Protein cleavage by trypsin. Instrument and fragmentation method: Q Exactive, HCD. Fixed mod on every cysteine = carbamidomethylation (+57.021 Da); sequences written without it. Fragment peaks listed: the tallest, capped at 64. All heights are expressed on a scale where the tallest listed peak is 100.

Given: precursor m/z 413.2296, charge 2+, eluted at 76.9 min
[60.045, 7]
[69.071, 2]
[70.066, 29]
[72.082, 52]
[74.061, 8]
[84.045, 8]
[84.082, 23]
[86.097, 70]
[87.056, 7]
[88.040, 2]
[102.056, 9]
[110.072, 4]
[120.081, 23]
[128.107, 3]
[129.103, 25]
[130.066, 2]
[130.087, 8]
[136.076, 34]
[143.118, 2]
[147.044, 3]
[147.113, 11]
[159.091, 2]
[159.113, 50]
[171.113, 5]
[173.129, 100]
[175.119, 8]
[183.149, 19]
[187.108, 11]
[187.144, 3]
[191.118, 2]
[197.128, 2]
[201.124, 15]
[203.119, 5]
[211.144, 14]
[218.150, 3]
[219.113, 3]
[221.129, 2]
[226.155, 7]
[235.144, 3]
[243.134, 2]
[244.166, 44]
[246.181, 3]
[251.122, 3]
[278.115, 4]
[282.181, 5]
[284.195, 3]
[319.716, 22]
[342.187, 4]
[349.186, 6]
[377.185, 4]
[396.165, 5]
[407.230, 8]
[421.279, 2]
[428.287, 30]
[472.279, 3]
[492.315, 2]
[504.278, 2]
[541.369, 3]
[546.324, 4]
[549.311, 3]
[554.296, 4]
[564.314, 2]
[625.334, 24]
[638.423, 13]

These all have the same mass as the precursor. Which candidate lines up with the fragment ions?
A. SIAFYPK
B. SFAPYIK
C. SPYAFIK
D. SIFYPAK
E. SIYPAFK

Selected: A, SIAFYPK. b and y ions with a match: 6 for A, 1 for B, 1 for C, 4 for D and 3 for E.

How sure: very high
Peak assignments: 60.05: a1; 70.07: immonium P; 84.08: immonium K-NH3; 86.10: immonium L/I; 120.08: immonium F; 129.10: y1-H2O; 130.09: y1-NH3; 136.08: immonium Y; 147.11: y1; 173.13: a2; 191.12: int. AF-CO; 201.12: b2; 219.11: int. AF; 226.16: y2-H2O; 244.17: y2; 407.23: y3; 554.30: y4; 625.33: y5